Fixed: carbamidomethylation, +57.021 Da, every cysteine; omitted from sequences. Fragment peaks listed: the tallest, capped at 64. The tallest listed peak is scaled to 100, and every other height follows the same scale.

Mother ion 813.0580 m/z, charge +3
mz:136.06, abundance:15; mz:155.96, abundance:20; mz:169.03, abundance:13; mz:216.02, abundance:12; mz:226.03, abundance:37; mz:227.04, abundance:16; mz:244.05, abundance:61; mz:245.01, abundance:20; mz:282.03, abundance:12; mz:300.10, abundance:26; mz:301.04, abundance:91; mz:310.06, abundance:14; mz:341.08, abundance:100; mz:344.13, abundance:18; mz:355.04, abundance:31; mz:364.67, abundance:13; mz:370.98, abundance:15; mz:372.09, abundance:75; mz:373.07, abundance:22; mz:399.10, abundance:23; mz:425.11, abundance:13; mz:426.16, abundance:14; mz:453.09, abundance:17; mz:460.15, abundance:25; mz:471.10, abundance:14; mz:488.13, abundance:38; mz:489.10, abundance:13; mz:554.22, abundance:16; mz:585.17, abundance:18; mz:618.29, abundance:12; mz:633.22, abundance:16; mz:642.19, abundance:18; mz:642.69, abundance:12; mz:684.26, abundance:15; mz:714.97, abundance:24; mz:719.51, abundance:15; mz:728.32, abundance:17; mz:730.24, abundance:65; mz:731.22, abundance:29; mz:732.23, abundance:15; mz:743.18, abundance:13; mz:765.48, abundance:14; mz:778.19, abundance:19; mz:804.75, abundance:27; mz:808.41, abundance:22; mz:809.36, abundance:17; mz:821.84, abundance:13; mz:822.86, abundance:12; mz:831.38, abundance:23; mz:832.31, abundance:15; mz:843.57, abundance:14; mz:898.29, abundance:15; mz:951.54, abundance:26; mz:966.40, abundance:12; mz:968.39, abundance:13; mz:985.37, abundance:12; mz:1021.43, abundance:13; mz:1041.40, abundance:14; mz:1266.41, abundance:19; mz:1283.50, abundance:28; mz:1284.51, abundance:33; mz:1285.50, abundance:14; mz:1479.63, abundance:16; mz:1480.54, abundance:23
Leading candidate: NEGAVPQDFPVPFAHTPSFVGSH [99%]
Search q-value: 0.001 | Source protein: Nitrogenase molybdenum-iron protein beta chain (nifK, O84930) | Residues: 170-192 | Protein's organism: Trichodesmium erythraeum | Order taken from the database: N1-E2, P6-F9, P10-V11, P12-A14, S18-F19, G21-S22
Peak annotations:
y1: 155.96
a2: 216.02
b2-H2O: 226.03
b2: 244.05
y3-H2O: 282.03
y3: 300.10
b3: 301.04
a4: 344.13
b4-NH3: 355.04
b4: 372.09
b4 iso1: 373.07
y4: 399.10
b5-H2O: 453.09
b5: 471.10
y14-H2O^3: 488.13
y6: 633.22
y12^2: 642.19
y7: 730.24
y7 iso1: 731.22
y8: 831.38
y8 iso1: 832.31
y9: 968.39
y10-H2O: 1021.43
y12: 1283.50
y14: 1479.63

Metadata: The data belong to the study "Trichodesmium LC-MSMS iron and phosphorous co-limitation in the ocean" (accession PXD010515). The sample is from Trichodesmium erythraeum IMS101. The digestion used trypsin. The data come from Orbitrap Fusion. Fragment tolerance: 0.5 m/z.